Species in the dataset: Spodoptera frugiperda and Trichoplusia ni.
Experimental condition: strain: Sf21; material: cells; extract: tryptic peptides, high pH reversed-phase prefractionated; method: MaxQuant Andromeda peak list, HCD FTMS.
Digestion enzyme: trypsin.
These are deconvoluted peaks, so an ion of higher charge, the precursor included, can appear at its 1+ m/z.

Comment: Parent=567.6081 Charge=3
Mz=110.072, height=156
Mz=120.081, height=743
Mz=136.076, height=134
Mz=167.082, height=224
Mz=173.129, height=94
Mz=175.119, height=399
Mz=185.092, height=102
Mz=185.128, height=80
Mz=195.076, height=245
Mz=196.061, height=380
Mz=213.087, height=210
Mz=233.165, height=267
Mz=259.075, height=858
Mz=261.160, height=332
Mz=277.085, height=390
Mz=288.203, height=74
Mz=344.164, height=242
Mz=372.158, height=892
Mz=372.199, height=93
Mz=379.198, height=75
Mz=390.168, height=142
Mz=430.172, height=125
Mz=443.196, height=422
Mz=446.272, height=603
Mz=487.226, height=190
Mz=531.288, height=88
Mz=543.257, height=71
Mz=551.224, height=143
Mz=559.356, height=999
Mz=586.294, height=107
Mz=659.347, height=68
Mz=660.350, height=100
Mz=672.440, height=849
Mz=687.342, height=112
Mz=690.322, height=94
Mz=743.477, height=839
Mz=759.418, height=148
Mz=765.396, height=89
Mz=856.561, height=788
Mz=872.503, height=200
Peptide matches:
1. YEHIFLFTVDNM[+15.9949]R, 0.90
Modifications: oxidation on M12
Molecular formula: C78H113N19O22S
Calculated mass: 1699.8028 Da
Intensity explained: 19%
Bonds covered: 5 of 12
Precursor neutral mass: 1699.802 Da
Order not shown by the fragments: Y1-H3, L6-V9, D10-M12
Annotation: 110.072: imm(H); 120.081: imm(F); 136.076: imm(Y); 175.119: y1; 372.199: y3-64; 430.172: b3; 487.226: y4-64; 543.257: b4; 551.224: y4; 586.294: y5-64; 687.342: y6-64; 690.322: b5